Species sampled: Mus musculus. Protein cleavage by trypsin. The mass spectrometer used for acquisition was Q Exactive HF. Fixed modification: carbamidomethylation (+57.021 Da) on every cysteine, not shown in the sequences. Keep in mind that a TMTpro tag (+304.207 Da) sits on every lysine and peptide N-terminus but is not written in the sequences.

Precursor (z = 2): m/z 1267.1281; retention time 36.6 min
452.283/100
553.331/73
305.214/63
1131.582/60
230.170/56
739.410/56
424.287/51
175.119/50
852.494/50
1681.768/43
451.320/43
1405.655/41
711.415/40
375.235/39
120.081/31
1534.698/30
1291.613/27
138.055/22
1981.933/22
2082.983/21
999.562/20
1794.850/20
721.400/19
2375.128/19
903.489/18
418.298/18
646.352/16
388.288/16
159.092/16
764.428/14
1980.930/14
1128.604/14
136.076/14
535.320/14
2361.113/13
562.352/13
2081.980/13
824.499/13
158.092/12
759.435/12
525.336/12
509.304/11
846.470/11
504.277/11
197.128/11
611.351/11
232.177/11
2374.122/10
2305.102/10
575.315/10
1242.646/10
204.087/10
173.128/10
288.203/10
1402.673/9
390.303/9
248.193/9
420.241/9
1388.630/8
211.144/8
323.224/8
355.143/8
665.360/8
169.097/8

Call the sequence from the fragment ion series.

The precursor ion (m/z 1267.1281, charge 2+) has a neutral mass of 2532.242 Da.

Starting from water plus a proton (19.018), the y series reads from the C-terminus:
y1 175.119: +156.101 = R
y2 288.203: +113.084 = L/I
y3 375.235: +87.032 = S
y4 504.277: +129.042 = E
y5 575.315: +71.038 = A
y6 646.352: +71.037 = A
y7 759.435: +113.083 = L/I
y8 846.470: +87.035 = S
y9 903.489: +57.019 = G
y11 1131.582: +228.093 = maybe D + L/I, or E + V, or M + P, or N + N; order not shown
y12 1291.613: +160.031 = C(+57.02)
y13 1405.655: +114.042 = N
y14 1534.698: +129.043 = E
y15 1681.768: +147.070 = F
y16 1794.850: +113.082 = L/I
y17 1980.930: +186.080 = W
y18 2081.980: +101.050 = T
Step from the final y ion to the whole peptide (MH+): 451.27 = F with the terminal +304.21

From the N-terminus, the b series, with one proton (1.007) as its origin:
b1 452.283: +451.276 = F with the terminal +304.21
b2 553.331: +101.048 = T
b3 739.410: +186.079 = W
b4 852.494: +113.084 = L/I
b5 999.562: +147.068 = F
b6 1128.604: +129.042 = E
b7 1242.646: +114.042 = N
b8 1402.673: +160.027 = C(+57.02)

These singly charged ions give only part of the sequence: FTWLFENC[gap 228.093]GSLAAESLR. L stands for leucine or isoleucine, which have the same mass.

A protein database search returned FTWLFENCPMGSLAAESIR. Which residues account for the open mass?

228.093 = PM (calculated 228.093)
Calculated mass 2532.247 Da; observed 2532.242 Da.

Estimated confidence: near certain
Peak annotations: {"immonium F": 120.081, "y1-NH3": 158.092, "immonium W": 159.092, "y1": 175.119, "y2": 288.203, "whole tag": 305.214, "y3": 375.235, "a1": 424.287, "b1": 452.283, "y4": 504.277, "a2": 525.336, "b2-H2O": 535.320, "b2": 553.331, "y5": 575.315, "y6": 646.352, "a3": 711.415, "b3-H2O": 721.400, "b3": 739.410, "y7": 759.435, "a4": 824.499, "y8": 846.470, "b4": 852.494, "y9": 903.489, "b5": 999.562, "b6": 1128.604, "y11": 1131.582, "b7": 1242.646, "y12": 1291.613, "y13-NH3": 1388.630, "b8": 1402.673, "y13": 1405.655, "y14": 1534.698, "y15": 1681.768, "y16": 1794.850, "y17": 1980.930, "y17 13C": 1981.933, "y18": 2081.980, "y18 13C": 2082.983}